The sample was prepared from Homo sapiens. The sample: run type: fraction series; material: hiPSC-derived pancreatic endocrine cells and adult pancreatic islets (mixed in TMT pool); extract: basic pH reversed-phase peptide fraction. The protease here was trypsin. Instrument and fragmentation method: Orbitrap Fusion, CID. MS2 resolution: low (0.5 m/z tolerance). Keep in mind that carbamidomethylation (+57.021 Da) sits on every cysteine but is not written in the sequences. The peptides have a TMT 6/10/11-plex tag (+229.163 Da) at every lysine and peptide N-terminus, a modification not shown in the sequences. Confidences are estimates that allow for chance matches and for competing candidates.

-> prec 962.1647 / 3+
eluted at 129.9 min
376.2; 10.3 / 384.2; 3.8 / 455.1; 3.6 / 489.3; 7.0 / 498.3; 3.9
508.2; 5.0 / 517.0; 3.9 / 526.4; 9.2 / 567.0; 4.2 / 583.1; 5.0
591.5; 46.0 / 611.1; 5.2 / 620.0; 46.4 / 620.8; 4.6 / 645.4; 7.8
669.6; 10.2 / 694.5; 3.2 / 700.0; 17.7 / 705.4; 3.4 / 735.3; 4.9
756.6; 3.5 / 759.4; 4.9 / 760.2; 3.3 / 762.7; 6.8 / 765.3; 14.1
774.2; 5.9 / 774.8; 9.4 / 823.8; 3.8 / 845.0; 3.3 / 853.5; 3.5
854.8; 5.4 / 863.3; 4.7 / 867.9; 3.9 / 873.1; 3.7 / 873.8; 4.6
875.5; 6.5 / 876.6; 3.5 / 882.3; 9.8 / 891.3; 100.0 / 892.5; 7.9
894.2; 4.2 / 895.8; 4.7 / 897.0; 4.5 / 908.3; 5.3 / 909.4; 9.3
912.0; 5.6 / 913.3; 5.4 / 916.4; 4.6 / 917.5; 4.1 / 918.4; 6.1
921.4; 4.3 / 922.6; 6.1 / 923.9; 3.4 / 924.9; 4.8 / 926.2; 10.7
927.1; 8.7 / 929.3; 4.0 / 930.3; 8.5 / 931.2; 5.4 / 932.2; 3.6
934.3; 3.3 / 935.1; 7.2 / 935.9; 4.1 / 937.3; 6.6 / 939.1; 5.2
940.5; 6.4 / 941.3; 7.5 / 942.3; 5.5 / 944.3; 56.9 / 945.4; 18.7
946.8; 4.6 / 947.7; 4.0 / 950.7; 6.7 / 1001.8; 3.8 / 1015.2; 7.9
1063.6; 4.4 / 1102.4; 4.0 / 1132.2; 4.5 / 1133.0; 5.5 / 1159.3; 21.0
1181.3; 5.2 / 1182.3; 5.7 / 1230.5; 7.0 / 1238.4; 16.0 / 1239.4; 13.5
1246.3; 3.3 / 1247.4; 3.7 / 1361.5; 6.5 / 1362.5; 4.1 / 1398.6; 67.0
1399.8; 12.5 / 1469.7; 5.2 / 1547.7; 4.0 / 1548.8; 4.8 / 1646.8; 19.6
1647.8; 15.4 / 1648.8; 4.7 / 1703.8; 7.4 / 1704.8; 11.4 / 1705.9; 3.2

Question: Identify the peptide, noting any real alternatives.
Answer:
1. QFQNGNDVNDWVGPPNNNGVIK	0.99

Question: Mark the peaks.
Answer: 376.2 -> y1 | 489.3 -> y2 | 645.4 -> y4 | 759.4 -> y5 | 591.5 -> y9^2 | 1238.4 -> y10 | 620.0 -> y10^2 | 669.6 -> y11^2 | 926.2 -> y15^2 | 918.4 -> b6 | 1361.5 -> b10 | 1547.7 -> b11 | 774.8 -> b11^2 | 1646.8 -> b12 | 1703.8 -> b13 | 765.3 -> b11-H2O^2 | 1239.4 -> y10 iso1 | 1362.5 -> b10 iso1 | 1548.8 -> b11 iso1 | 1647.8 -> b12 iso1

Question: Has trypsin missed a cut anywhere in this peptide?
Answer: Zero.